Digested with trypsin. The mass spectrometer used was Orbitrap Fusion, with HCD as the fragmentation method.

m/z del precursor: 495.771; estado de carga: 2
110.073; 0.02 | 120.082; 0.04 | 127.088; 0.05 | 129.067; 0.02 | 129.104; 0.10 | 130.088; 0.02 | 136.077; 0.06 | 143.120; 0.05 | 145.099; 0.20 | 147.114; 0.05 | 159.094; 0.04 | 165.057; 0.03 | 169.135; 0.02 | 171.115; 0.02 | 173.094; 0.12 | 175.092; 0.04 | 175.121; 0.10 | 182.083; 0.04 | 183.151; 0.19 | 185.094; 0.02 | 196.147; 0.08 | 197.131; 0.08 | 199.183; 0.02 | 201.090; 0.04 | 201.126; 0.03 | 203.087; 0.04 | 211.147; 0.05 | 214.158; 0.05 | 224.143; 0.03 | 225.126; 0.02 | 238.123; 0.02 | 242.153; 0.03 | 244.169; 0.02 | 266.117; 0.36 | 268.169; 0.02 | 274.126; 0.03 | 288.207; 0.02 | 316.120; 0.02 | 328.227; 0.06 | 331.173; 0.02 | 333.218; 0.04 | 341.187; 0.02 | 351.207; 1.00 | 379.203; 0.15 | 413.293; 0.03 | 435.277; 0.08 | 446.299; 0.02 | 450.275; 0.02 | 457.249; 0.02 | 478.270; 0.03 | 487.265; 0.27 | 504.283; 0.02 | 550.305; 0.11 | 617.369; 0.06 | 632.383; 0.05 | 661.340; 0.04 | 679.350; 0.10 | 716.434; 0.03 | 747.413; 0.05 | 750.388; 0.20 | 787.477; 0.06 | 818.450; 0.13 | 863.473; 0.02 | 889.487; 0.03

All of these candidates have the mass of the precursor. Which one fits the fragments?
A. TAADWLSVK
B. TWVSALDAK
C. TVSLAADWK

A: TAADWLSVK.

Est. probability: 0.99
Ion assignments: y1+ = 147.11 | y3+ = 333.22 | y4+ = 446.30 | y5+ = 632.38 | y6+ = 747.41 | y7+ = 818.45 | y8+ = 889.49 | b2+ = 173.09 | y1-H2O+ = 129.10 | y1-NH3+ = 130.09 | a2+ = 145.10 | Imm-W = 159.09
Probably mixed in: QLAEDFLR, 2+, precursor 496.27. Ions: y1+ = 175.12 | b2+ = 242.15 | y2+ = 288.21 | y3+ = 435.28 | y4+ = 550.31 | y5+ = 679.35 | y6+ = 750.39 | y7+ = 863.47